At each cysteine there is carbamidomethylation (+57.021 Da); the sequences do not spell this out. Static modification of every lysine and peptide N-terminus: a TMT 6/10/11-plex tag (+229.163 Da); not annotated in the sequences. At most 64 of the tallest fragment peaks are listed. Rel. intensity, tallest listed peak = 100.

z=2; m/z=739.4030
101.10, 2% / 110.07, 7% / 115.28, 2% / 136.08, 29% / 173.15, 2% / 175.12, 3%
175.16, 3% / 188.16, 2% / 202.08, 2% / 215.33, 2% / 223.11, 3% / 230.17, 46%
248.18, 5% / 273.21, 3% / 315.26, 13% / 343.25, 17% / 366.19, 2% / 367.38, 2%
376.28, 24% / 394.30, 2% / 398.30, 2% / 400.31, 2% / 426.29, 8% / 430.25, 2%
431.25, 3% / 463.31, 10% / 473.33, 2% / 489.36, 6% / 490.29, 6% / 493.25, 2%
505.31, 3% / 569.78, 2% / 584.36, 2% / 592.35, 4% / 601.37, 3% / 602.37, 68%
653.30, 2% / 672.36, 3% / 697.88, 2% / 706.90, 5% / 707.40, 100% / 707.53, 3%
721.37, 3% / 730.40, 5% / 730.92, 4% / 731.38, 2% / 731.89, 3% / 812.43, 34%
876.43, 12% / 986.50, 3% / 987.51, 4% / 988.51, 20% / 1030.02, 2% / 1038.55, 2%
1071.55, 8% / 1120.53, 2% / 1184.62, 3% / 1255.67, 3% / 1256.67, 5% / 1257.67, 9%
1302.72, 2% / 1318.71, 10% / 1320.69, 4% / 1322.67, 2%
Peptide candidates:
1. LM(+15.99)PSSDPEK [high, 95%]
Modifications: oxidation on M2 | Calculated monoisotopic mass: 1476.7900 Da | Cleavages seen: 5 of 8 | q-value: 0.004 | Protein: peptidylprolyl isomerase (FKBP10, A0A8V0ZPD8) | Taxon: Gallus gallus | Residues whose order the peaks leave open: P3-D6
Ions assigned: 230.17: tag ion, 315.26: a1, 343.25: b1, 376.28: y1, 426.29: b2-CH4SO, 490.29: b2, 505.31: y2, 584.36: y3-H2O, 602.37: y3, 707.40: parent-CH4SO^2, 730.40: parent-H2O^2, 812.43: b6-CH4SO, 876.43: b6, 988.51: y7, 1071.55: y8-CH4SO

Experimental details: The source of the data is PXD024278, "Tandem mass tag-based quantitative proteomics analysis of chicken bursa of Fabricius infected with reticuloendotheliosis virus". The specimen is from Gallus gallus. Recorded for this sample: strain: specific-pathogen-free chicken; material: bursa of Fabricius; fraction: 5. Digestion was done with trypsin. MS2 spectra: HCD, acquired on Q Exactive Plus.